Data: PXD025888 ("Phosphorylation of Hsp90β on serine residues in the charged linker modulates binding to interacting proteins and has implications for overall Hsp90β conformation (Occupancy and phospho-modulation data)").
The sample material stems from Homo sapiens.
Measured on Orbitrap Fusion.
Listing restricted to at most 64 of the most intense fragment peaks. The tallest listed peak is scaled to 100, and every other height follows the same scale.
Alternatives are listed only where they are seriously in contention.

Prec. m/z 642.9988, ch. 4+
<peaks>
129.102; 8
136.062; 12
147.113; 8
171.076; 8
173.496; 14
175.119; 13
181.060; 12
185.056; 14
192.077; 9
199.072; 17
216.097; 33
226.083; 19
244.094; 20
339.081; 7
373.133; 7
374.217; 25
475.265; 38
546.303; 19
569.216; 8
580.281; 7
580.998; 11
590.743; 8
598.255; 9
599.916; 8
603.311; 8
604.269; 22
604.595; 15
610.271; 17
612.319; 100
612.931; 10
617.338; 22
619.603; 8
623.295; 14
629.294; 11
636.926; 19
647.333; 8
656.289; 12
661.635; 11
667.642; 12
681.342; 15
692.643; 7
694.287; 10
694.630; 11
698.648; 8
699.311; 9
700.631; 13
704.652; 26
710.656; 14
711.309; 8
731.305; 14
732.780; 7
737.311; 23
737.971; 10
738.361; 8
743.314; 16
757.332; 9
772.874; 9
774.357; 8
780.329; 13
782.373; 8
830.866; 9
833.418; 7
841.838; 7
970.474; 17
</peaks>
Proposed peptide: NEEDEGHS[+79.9663]NSS[+79.9663]PRHSEAATAQR (60%); else NEEDEGHSNS[+79.9663]S[+79.9663]PRHSEAATAQR (30%); else NEEDEGHS[+79.9663]NS[+79.9663]SPRHSEAATAQR (5%)
The peaks do not settle the modification site.
Protein match: Heterogeneous nuclear ribonucleoprotein D0 (HNRNPD, Q14103) | Location: 73-94 | Taxon: Homo sapiens | Precursor neutral mass: 2567.966 Da
Fragment annotation for the leading candidate:
<peaks>
129.102; 8 "none"
136.062; 12 "none"
147.113; 8 "none"
171.076; 8 "none"
173.496; 14 "none"
175.119; 13 "y1"
181.060; 12 "none"
185.056; 14 "none"
192.077; 9 "none"
199.072; 17 "none"
216.097; 33 "a2"
226.083; 19 "b2-H2O"
244.094; 20 "b2"
339.081; 7 "none"
373.133; 7 "b3"
374.217; 25 "y3"
475.265; 38 "y4"
546.303; 19 "y5"
569.216; 8 "none"
580.281; 7 "none"
580.998; 11 "none"
590.743; 8 "none"
598.255; 9 "none"
599.916; 8 "none"
603.311; 8 "y11-H2O²⁺"
604.269; 22 "none"
604.595; 15 "none"
610.271; 17 "none"
612.319; 100 "y11²⁺"
612.931; 10 "none"
617.338; 22 "y6"
619.603; 8 "none"
623.295; 14 "none"
629.294; 11 "none"
636.926; 19 "none"
647.333; 8 "none"
656.289; 12 "none"
661.635; 11 "none"
667.642; 12 "none"
681.342; 15 "none"
692.643; 7 "none"
694.287; 10 "none"
694.630; 11 "none"
698.648; 8 "none"
699.311; 9 "none"
700.631; 13 "none"
704.652; 26 "none"
710.656; 14 "none"
711.309; 8 "none"
731.305; 14 "none"
732.780; 7 "none"
737.311; 23 "none"
737.971; 10 "none"
738.361; 8 "none"
743.314; 16 "none"
757.332; 9 "none"
772.874; 9 "none"
774.357; 8 "none"
780.329; 13 "none"
782.373; 8 "none"
830.866; 9 "y15-H3PO4²⁺"
833.418; 7 "y8"
841.838; 7 "none"
970.474; 17 "y9"
</peaks>